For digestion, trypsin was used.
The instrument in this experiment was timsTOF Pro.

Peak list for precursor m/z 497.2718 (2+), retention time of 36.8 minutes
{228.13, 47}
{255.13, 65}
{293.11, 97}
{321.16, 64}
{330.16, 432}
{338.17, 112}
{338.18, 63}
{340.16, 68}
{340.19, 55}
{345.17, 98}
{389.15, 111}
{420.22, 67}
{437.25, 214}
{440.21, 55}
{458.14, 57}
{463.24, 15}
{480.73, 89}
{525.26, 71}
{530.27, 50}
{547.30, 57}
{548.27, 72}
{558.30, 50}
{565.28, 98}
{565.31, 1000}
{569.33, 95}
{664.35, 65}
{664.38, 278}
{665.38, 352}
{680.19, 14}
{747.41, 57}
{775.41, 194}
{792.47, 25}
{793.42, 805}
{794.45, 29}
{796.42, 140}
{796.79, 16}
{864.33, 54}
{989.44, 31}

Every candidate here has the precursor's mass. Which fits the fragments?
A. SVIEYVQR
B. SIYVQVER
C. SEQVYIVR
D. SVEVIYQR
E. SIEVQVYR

The answer is E, SIEVQVYR. Matched b and y ions stand at 1 for A, 1 for B, 0 for C, 0 for D and 6 for E.

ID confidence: almost certain, 99%
Fragment matches: {"y2": 338.18, "y3": 437.25, "y4": 565.31, "y5": 664.38, "y6": 793.42, "b3": 330.16, "y2-NH3": 321.16, "y3-NH3": 420.22, "y4-H2O": 547.30, "y4-NH3": 548.27, "y6-H2O": 775.41, "int. VQ": 228.13}